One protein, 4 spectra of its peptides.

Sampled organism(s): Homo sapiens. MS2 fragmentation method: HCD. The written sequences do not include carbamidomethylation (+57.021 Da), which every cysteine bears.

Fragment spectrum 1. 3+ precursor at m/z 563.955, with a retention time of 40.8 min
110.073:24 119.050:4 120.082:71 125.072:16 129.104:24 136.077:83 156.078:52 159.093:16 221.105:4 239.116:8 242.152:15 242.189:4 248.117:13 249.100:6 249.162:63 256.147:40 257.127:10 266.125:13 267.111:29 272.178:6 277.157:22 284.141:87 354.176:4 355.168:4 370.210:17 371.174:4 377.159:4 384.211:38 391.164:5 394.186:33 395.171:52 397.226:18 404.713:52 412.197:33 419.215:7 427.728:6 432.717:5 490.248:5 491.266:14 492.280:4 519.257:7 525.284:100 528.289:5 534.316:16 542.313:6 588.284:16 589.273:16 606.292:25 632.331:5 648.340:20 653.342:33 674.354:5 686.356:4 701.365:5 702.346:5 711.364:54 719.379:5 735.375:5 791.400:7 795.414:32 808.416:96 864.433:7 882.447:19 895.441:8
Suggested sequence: YLKENFSPWIQQH
Confidence: confident
Fragment matches:
immonium H	110.073
immonium F	120.082
immonium Y	136.077
y1	156.078
immonium W	159.093
int IQ	242.152
int LK	242.189
a2	249.162
int QQ	257.127
y2-18	266.125
y2-17	267.111
b2	277.157
y2	284.141
int IQQ	370.210
int SPW	371.174
int ENF	391.164
y3-18	394.186
y3-17	395.171
int PWI	397.226
y6^2+	404.713
y3	412.197
b7-18^2+	432.717
b8^2+	490.248
y4	525.284
b5	648.340
y5	711.364
y6-17	791.400
b6	795.414
y6	808.416
b7-18	864.433
b7	882.447
y7	895.441

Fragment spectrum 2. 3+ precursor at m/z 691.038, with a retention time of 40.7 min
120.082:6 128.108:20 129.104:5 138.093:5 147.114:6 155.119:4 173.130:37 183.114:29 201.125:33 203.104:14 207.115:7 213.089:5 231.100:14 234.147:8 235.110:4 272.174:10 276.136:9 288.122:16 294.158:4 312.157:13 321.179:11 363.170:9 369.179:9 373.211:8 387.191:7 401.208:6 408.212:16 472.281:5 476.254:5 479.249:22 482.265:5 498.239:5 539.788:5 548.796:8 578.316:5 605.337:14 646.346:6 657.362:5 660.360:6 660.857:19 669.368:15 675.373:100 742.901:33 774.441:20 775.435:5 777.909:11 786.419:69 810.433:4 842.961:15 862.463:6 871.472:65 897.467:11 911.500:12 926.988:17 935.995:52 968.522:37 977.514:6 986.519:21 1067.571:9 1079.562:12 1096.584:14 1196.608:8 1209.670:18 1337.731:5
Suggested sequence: VTEGLSFQLQGHVPVASSSK
Confidence: confident
Fragment matches:
immonium F	120.082
y1-18	129.104
y1	147.114
a2	173.130
b2-18	183.114
b2	201.125
int TE-28	203.104
int SF-28	207.115
int TE-18	213.089
int TE	231.100
y2	234.147
int SF	235.110
int FQ	276.136
int TEG	288.122
int GHV	294.158
b3-18	312.157
y3	321.179
int SFQ	363.170
b4-18	369.179
b4	387.191
int TEGL	401.208
y4	408.212
y10-17^2+	476.254
y5	479.249
b5-18	482.265
y11-18^2+	539.788
y11^2+	548.796
y6	578.316
y12^2+	605.337
y7-18	657.362
y13-18^2+	660.360
y13-17^2+	660.857
y13^2+	669.368
y7	675.373
y14^2+	742.901
y8	774.441
y15-17^2+	777.909
y15^2+	786.419
y16^2+	842.961
y17-18^2+	862.463
y17^2+	871.472
y9	911.500
y18-18^2+	926.988
y18^2+	935.995
y10	968.522
y19-18^2+	977.514
y19^2+	986.519
y11-17	1079.562
y11	1096.584
y12	1209.670
y13	1337.731

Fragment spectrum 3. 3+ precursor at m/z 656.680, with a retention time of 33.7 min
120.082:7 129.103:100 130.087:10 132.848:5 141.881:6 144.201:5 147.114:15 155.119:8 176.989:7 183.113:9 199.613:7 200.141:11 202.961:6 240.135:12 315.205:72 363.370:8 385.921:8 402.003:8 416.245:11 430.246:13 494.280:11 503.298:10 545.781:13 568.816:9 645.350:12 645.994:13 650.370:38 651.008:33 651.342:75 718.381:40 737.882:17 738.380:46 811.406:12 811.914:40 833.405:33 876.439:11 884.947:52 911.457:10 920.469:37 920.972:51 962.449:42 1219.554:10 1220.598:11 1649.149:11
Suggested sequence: KAFFGVVEKEDSQSTPAK
Confidence: confident
Fragment matches:
immonium F	120.082
y1-18	129.103
y1-17	130.087
y1	147.114
b2-17	183.113
b2	200.141
y3	315.205
y4	416.245
b4	494.280
y10^2+	545.781
b6	650.370
p-17^3+	651.008
p-17^3+ 13C	651.342
y7	718.381
y14^2+	737.882
y15^2+	811.406
y8	833.405
y16-17^2+	876.439
y16^2+	884.947
b17^2+	911.457
y17^2+	920.469
y17^2+ 13C	920.972
y9	962.449

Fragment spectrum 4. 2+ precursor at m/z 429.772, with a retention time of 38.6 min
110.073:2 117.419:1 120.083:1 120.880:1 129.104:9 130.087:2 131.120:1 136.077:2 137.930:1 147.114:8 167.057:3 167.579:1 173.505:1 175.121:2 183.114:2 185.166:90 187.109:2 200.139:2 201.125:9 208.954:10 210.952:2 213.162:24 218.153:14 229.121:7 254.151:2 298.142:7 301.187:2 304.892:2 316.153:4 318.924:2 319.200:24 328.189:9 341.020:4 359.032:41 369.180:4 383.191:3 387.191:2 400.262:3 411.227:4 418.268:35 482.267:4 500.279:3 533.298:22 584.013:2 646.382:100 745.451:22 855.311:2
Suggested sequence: LVIDVTAK
Confidence: confident
Fragment matches:
y1-18	129.104
y1-17	130.087
y1	147.114
a2	185.166
y2-18	200.139
y2-17	201.125
b2	213.162
y2	218.153
int ID	229.121
int DVT-18	298.142
y3-18	301.187
int DVT	316.153
y3	319.200
int VID	328.189
int DVTA	387.191
y4-18	400.262
y4	418.268
y5	533.298
y6	646.382
y7	745.451

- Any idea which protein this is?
  Apoptosis facilitator Bcl-2-like protein 14 (BCL2L14, Q9BZR8).

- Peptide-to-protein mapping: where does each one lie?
  KAFFGVVEKEDSQSTPAK (94-111), VTEGLSFQLQGHVPVASSSK (182-201), LVIDVTAK (274-281), YLKENFSPWIQQH (300-312).

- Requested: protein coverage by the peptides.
  59 of 327 residues (18%).